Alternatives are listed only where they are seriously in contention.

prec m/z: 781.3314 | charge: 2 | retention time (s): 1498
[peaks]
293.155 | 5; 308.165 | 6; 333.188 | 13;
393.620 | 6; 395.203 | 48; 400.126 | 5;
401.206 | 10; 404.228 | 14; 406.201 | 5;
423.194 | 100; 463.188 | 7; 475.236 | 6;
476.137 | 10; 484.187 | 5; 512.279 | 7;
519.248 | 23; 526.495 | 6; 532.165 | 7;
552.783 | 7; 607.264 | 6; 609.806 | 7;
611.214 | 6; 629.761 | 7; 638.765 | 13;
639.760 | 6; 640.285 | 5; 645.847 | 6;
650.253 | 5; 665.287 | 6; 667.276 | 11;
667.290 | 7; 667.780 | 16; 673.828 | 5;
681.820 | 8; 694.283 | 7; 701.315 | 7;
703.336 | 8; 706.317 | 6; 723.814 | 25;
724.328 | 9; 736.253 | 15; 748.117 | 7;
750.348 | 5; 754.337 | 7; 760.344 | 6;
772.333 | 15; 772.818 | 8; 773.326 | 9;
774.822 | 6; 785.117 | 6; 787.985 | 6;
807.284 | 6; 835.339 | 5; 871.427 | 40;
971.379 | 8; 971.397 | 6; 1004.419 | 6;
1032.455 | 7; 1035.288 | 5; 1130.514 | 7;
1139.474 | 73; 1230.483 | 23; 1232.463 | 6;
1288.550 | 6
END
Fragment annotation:
333.188 y2
404.228 y3
519.248 y4
971.397 y7
1139.474 y9
638.765 y10^2
667.290 y11^2
723.814 y12^2
423.194 b4
754.337 b7
629.761 y10-18^2
395.203 a4
772.333 prec-18^2
772.818 prec-17^2
476.137 internal-C(cam)EDA
736.253 internal-PAYC(cam)ED
773.326 prec-17^2 M+1
Top candidate: DLGHPAYC(cam)EDAWK
Match confidence: 99%
Molecular formula: C69H96N18O22S
Error: -11.8 ppm
Bond coverage: 9 of 12
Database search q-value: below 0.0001
Measured neutral mass: 1560.648 Da
Residues the ladder does not order: P5-A6, C8-E9, W12-K13

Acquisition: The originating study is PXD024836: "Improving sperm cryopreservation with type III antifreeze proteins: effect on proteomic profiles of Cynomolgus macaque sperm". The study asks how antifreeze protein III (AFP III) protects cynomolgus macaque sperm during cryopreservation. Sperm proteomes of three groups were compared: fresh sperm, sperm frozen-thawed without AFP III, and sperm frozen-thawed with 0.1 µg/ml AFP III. Experimental condition: organism: Macaca fascicularis; material: sperm. Protease: trypsin. Analysis was carried out on timsTOF Pro.